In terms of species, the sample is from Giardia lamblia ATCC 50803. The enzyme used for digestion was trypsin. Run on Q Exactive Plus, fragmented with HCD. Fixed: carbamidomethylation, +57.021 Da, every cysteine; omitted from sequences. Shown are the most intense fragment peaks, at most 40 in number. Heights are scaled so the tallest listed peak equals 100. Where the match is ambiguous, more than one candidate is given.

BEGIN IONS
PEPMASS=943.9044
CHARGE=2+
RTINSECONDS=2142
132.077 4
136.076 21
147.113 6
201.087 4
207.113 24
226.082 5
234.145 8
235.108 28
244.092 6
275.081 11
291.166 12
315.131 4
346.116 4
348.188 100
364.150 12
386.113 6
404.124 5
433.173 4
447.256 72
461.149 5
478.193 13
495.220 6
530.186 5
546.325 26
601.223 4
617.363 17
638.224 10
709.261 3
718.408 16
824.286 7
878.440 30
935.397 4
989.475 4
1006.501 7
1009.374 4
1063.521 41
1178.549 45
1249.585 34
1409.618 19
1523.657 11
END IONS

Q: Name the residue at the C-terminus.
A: Residue: lysine (K).

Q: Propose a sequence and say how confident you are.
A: YAENCADGQCTAVVGGSK
Estimated probability: 99%

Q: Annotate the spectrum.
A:
  147.113 y1 +K
  234.145 y2 +S
  291.166 y3 +G
  348.188 y4 +G
  447.256 y5 +V
  546.325 y6 +V
  617.363 y7 +A
  718.408 y8 +T
  878.440 y9 +C
  1006.501 y10 +Q
  1063.521 y11 +G
  1178.549 y12 +D
  1249.585 y13 +A
  1409.618 y14 +C
  1523.657 y15 +N
  235.108 b2 +YA
  364.150 b3 +E
  478.193 b4 +N
  638.224 b5 +C
  709.261 b6 +A
  824.286 b7 +D
  1009.374 b9 +GQ
  989.475 y10-17
  207.113 a2
  935.397 precursor-17^2
  201.087 int AE
  226.082 int EN-18
  244.092 int EN
  275.081 int NC
  315.131 int AEN
  346.116 int NCA
  386.113 int ENC-18
  404.124 int ENC
  136.076 Imm-Y

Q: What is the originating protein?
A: VSP (GL50803_00137707, A8BBH5, Giardia intestinalis), residues 370 to 387; the same sequence is also encoded elsewhere (other genes: 1).

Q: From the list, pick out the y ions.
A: y1, y2, y3, y4, y5, y6, y7, y8, y9, y10, y11, y12, y13, y14 and y15.

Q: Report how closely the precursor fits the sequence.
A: +0.4 ppm, based on a calculated m/z of 943.9040.